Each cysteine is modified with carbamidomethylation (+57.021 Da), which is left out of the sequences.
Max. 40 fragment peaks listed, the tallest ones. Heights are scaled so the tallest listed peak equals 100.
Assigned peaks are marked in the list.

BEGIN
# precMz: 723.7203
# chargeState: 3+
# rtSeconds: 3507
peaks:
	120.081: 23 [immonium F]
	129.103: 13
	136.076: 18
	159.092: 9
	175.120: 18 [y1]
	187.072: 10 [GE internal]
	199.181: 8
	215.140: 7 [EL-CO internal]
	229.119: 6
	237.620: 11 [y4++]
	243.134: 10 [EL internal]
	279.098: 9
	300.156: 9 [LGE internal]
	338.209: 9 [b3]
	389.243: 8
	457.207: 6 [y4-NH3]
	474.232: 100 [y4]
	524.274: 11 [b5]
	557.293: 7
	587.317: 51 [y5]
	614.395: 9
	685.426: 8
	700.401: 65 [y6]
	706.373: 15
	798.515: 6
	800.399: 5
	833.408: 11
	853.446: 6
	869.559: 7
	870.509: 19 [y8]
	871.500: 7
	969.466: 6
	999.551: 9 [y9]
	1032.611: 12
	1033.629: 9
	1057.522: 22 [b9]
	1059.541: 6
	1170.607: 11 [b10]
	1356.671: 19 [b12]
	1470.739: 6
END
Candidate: [Gln->pyro-Glu]-QLLGEFEKELEGILLPSDR
ID confidence: very strong
Competing matches: none in contention
Chemical formula: C98H157N23O32; Theoretical neutral mass: 2168.1365 Da; Mass error: +1.2 ppm; Explained intensity: 68%; Bonds covered: 10 of 18; Species: Homo sapiens; Residues the ladder does not order: Q1-L3, G4-E5, F6-E9, P16-D18

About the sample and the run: The sample was prepared from Homo sapiens. Protein digestion was performed with trypsin. Ions fragmented via HCD.